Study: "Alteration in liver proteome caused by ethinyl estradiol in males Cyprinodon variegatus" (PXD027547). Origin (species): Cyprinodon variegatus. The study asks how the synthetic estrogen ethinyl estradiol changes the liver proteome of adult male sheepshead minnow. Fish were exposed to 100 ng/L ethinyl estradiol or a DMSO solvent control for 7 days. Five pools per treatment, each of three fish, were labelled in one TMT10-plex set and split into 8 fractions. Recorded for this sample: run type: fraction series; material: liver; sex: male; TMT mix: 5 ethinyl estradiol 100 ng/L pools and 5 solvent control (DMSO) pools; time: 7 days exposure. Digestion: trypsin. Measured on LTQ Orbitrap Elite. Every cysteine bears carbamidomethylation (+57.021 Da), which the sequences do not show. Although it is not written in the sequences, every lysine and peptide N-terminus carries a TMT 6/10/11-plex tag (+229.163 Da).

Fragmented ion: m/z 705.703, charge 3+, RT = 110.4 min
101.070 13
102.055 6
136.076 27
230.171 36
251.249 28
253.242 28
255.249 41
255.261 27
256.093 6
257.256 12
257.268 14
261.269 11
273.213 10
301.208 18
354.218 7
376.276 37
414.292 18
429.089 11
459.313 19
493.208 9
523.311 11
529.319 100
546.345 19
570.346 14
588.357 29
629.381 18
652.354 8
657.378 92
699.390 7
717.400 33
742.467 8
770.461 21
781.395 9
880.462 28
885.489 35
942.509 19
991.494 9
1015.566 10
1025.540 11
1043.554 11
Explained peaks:
376.276,y(1)
523.311,y(2)
652.354,y(3)
781.395,y(4)
301.208,b(1)
414.292,b(2)
529.319,b(3)
657.378,b(4)
770.461,b(5)
885.489,b(6)
942.509,b(7)
1043.554,b(8)
459.313,y(2)-64
588.357,y(3)-64
717.400,y(4)-64
880.462,y(5)-64
1025.540,b(8)-18
273.213,a(1)
629.381,a(4)
742.467,a(5)
1015.566,a(8)
101.070,Q immonium
102.055,E immonium
136.076,Y immonium
230.171,cleaved tag
Peptide: ALDQLDGTQYEEM[+15.9949]K - 90%
Molecular formula: C85[13C]8H149N19[15N]2O32S; Backbone bonds with an ion: 12 of 13; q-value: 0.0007; Protein: Apolipoprotein A-Ib (A0A3Q2D4Y7); Residues the ladder does not order: Q9-Y10